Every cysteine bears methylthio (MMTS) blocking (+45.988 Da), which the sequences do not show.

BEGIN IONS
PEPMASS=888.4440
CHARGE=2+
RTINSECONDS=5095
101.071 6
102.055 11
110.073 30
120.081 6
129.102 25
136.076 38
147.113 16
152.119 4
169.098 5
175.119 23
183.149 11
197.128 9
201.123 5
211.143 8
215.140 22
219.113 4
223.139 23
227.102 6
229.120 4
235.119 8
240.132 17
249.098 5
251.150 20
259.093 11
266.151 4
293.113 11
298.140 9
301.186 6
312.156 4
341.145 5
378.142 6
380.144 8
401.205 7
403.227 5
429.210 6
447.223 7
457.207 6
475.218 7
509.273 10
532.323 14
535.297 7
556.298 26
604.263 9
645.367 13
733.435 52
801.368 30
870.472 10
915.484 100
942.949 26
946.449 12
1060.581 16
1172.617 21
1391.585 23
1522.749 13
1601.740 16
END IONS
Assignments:
175.119 → y1 +R
556.298 → y4 +PHF
915.484 → y7 +PVY
1172.617 → y9 +EK
312.156 → b3 +(pyro)-QLS
475.218 → b4 +Y
604.263 → b5 +E
1601.740 → b13
457.207 → b4-18
197.128 → a2
447.223 → a4
380.144 → internal SYE
101.071 → imm(Q)
102.055 → imm(E)
110.073 → imm(H)
120.081 → imm(F)
136.076 → imm(Y)
Candidate: (pyro)-QLSYEEKPVYPHFR
P(correct): 0.90
PTMs: cyclisation to pyroglutamate on the N-terminus | Protein: Serine/threonine-protein kinase VRK1 (VRK1, A0A8V0YTL9) | Location: 345-358 | Species: Gallus gallus | Observed mass: 1774.873 Da | Order taken from the database: Q1-S3, E6-K7, P8-Y10, P11-F13

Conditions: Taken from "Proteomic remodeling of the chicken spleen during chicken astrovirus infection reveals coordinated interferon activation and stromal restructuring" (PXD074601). Sample origin: Gallus gallus. Sample conditions: strain: specific-pathogen-free White Leghorn; material: spleen; time: 4 days post-infection. The sample was digested using trypsin. The peptides were measured on Q Exactive.